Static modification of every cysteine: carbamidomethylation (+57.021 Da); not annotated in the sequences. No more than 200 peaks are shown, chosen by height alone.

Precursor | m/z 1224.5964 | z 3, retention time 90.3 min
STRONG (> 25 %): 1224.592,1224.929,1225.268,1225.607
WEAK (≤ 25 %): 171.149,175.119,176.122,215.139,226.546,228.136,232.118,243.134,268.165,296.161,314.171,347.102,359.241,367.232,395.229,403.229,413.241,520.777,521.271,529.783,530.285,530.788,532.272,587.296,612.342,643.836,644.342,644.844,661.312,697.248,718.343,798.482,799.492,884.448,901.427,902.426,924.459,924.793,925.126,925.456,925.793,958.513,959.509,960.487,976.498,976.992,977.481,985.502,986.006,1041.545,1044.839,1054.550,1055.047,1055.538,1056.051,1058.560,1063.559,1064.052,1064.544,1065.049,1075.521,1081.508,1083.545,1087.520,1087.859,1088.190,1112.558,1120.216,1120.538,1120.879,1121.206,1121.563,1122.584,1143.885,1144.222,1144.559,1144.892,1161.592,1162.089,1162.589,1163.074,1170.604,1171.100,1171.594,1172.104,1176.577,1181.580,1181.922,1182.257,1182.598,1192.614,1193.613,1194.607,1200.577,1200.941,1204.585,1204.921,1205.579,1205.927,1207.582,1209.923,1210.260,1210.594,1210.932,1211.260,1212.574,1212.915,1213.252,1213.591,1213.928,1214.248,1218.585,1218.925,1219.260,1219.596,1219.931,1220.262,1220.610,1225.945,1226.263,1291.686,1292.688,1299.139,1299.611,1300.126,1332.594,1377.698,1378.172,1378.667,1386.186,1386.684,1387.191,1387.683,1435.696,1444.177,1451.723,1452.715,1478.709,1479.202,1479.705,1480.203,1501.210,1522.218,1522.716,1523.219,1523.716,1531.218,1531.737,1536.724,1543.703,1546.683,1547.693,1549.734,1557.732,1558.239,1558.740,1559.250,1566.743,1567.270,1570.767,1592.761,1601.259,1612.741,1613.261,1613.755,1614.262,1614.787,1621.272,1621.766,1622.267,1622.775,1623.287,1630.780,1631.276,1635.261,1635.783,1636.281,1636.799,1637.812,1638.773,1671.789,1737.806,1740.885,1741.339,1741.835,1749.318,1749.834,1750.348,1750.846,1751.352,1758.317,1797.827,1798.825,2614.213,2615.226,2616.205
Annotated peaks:
| m/z | ion |
|---|---|
| 175.119 | y1 |
| 176.122 | y1 M+1 |
| 215.139 | a2 |
| 228.136 | VQ internal |
| 243.134 | b2 |
| 296.161 | b3-H2O |
| 314.171 | b3 |
| 395.229 | b4-H2O |
| 403.229 | y3 |
| 413.241 | b4 |
| 520.777 | y8-H2O(2+) |
| 521.271 | y8-NH3(2+) |
| 529.783 | y8(2+) |
| 530.285 | y8(2+) M+1 |
| 530.788 | y8(2+) M+2 |
| 532.272 | y4 |
| 587.296 | y9(2+) |
| 612.342 | b6 |
| 643.836 | y10(2+) |
| 644.342 | y10(2+) M+1 |
| 644.844 | y10(2+) M+2 |
| 661.312 | y5 |
| 901.427 | b9 |
| 902.426 | b9 M+1 |
| 976.498 | y16-H2O(2+) |
| 976.992 | y16-H2O(2+) M+1 |
| 985.502 | y16(2+) |
| 986.006 | y16(2+) M+1 |
| 1041.545 | y8-NH3 |
| 1054.550 | y17-H2O(2+) |
| 1055.047 | y17-H2O(2+) M+1 |
| 1058.560 | y8 |
| 1063.559 | y17(2+) |
| 1064.052 | y17(2+) M+1 |
| 1112.558 | y18-NH3(2+) |
| 1120.216 | y29(3+) |
| 1143.885 | y30(3+) |
| 1144.222 | y30(3+) M+1 |
| 1144.559 | y30(3+) M+2 |
| 1144.892 | y30(3+) M+3 |
| 1161.592 | y19-H2O(2+) |
| 1162.089 | y19-NH3(2+) |
| 1162.589 | y19-NH3(2+) M+1 |
| 1170.604 | y19(2+) |
| 1171.100 | y19(2+) M+1 |
| 1171.594 | y19(2+) M+2 |
| 1172.104 | y19(2+) M+3 |
| 1181.580 | y31(3+) |
| 1181.922 | y31(3+) M+1 |
| 1182.257 | y31(3+) M+2 |
| 1182.598 | y31(3+) M+3 |
| 1218.585 | prec-H2O(3+) |
| 1218.925 | prec-NH3(3+) |
| 1219.260 | prec-NH3(3+) M+1 |
| 1219.596 | prec-NH3(3+) M+2 |
| 1219.931 | prec-NH3(3+) M+3 |
| 1224.592 | prec(3+) |
| 1224.929 | prec(3+) M+1 |
| 1225.268 | prec(3+) M+2 |
| 1225.607 | prec(3+) M+3 |
| 1332.594 | b13 |
| 1386.186 | y23(2+) |
| 1386.684 | y23(2+) M+1 |
| 1387.191 | y23(2+) M+2 |
| 1387.683 | y23(2+) M+3 |
| 1478.709 | y25-NH3(2+) |
| 1479.202 | y25-NH3(2+) M+1 |
| 1479.705 | y25-NH3(2+) M+2 |
| 1480.203 | y25-NH3(2+) M+3 |
| 1522.218 | y26-NH3(2+) |
| 1522.716 | y26-NH3(2+) M+1 |
| 1523.219 | y26-NH3(2+) M+2 |
| 1523.716 | y26-NH3(2+) M+3 |
| 1546.683 | b15 |
| 1547.693 | b15 M+1 |
| 1557.732 | y27-NH3(2+) |
| 1558.239 | y27-NH3(2+) M+1 |
| 1558.740 | y27-NH3(2+) M+2 |
| 1559.250 | y27-NH3(2+) M+3 |
| 1570.767 | b28(2+) |
| 1614.787 | y13 |
| 1621.272 | y28-H2O(2+) |
| 1621.766 | y28-NH3(2+) |
| 1622.267 | y28-NH3(2+) M+1 |
| 1622.775 | y28-NH3(2+) M+2 |
| 1623.287 | y28-NH3(2+) M+3 |
| 1635.261 | b29(2+) |
| 1749.318 | b31(2+) |
| 1749.834 | b31(2+) M+1 |
| 1750.348 | b31(2+) M+2 |
| 1750.846 | b31(2+) M+3 |
| 2614.213 | b24 |
| 2615.226 | b24 M+1 |
ID: ELAVQASSDTNTDVDRNQIQAELDQLREEIDR
Probability: 99%
Alternatives: nothing close
Formula: C149H247N47O61 | Theoretical neutral mass: 3670.7671 Da | Mass error: +0.1 ppm | Cleavages seen: 17 of 31 | Organism: Fervidobacterium pennivorans | Measured neutral mass: 3670.767 Da | Stretches of unproven order: Q5-A6, S7-D9, T10-D13, V14-D15, N17-I19, Q20-E22, Q25-R27, I30-D31

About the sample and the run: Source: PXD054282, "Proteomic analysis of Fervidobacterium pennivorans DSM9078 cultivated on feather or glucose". Species of origin: Fervidobacterium pennivorans DSM 9078. Conditions of this sample: strain: DSM 9078; genome: CP003260. Digestion: trypsin. The instrument in this experiment was Orbitrap Exploris 480.